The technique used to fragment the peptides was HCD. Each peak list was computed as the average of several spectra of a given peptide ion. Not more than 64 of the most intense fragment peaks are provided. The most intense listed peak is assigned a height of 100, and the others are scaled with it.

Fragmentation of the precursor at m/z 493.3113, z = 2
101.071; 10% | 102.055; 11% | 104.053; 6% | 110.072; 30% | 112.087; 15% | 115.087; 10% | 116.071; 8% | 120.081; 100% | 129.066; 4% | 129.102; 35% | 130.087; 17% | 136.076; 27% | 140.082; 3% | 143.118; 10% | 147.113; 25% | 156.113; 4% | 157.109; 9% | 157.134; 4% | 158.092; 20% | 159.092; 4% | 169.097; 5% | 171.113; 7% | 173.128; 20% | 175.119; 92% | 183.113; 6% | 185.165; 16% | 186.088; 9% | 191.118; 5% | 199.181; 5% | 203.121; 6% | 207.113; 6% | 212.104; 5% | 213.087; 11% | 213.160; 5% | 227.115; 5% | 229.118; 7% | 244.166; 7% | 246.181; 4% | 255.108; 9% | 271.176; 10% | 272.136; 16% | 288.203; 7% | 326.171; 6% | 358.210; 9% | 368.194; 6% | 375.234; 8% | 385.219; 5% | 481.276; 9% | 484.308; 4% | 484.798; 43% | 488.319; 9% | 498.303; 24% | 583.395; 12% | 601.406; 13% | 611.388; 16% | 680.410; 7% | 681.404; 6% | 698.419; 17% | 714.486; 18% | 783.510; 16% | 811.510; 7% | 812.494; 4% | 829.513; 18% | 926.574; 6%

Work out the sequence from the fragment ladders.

Precursor neutral mass is 984.608 Da (m/z 493.3113, charge state 2+).

y ladder from the C-terminus, baseline water + proton = 19.018:
y1 175.119: +156.101 = R
y2 288.203: +113.084 = L/I
y3 375.234: +87.031 = S
y4 488.319: +113.085 = L/I
y5 601.406: +113.087 = L/I
y6 714.486: +113.080 = L/I
y7 829.513: +115.027 = D
Final y -> MH+: 156.10 = R

Starting from a proton (1.007), the b series reads from the N-terminus:
b2 272.136: +271.129 = possibly D + R (order not shown)
b3 385.219: +113.083 = L/I
b4 498.303: +113.084 = L/I
b5 611.388: +113.085 = L/I
b6 698.419: +87.031 = S
b7 811.510: +113.091 = L/I
How far from the last b ion to MH+ minus water? 156.09 = R

Answer: the peptide is RDILISLR, with calculated mass 984.608 Da. Note that the steps do not separate L from I.

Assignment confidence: firm, 99%
Peak identities: 112.09 R-NH3 immonium, 157.11 y1-H2O, 158.09 y1-NH3, 175.12 y1, 229.12 int. DI, 255.11 b2-NH3, 271.18 y2-NH3, 272.14 b2, 288.20 y2, 358.21 y3-NH3, 368.19 b3-NH3, 375.23 y3, 385.22 b3, 481.28 b4-NH3, 484.31 precursor-H2O++, 484.80 precursor-NH3++, 488.32 y4, 498.30 b4, 583.40 y5-H2O, 601.41 y5, 611.39 b5, 680.41 b6-H2O, 681.40 b6-H2O isotope, 698.42 b6, 714.49 y6, 783.51 a7, 811.51 b7, 812.49 y7-NH3, 829.51 y7